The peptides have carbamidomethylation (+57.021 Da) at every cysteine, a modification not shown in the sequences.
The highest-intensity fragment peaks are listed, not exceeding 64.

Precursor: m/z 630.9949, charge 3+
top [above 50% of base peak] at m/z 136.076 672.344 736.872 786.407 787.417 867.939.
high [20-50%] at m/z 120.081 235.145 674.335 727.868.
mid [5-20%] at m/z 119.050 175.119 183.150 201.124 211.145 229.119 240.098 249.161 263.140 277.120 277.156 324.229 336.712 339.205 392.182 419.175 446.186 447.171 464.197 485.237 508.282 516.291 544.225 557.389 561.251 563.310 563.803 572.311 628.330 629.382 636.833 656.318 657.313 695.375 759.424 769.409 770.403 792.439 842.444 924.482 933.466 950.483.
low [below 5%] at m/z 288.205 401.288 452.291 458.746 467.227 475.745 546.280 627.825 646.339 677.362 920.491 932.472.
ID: (carb)-IYVEAEQVEDDRLLR, 90%
Precursor mass error: +7.7 ppm
Protein: Puromycin-sensitive aminopeptidase (NPEPPS, P55786)
Organism: Homo sapiens
Ion assignments:
  175.119 y1
  288.205 y2
  401.288 y3
  557.389 y4
  336.712 y5 2+
  458.746 y7 2+
  508.282 y8 2+
  572.311 y9 2+
  636.833 y10 2+
  672.344 y11 2+
  736.872 y12 2+
  786.407 y13 2+
  867.939 y14 2+
  563.310 y9-H2O 2+
  563.803 y9-NH3 2+
  627.825 y10-H2O 2+
  727.868 y12-H2O 2+
  201.124 internal VE-CO
  229.119 internal VE
  235.145 internal YV-CO
  263.140 internal YV
  392.182 internal YVE
  136.076 Y immonium
  628.330 y10-H2O 2+ M+1

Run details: Biological source: Homo sapiens. Fragmented by HCD.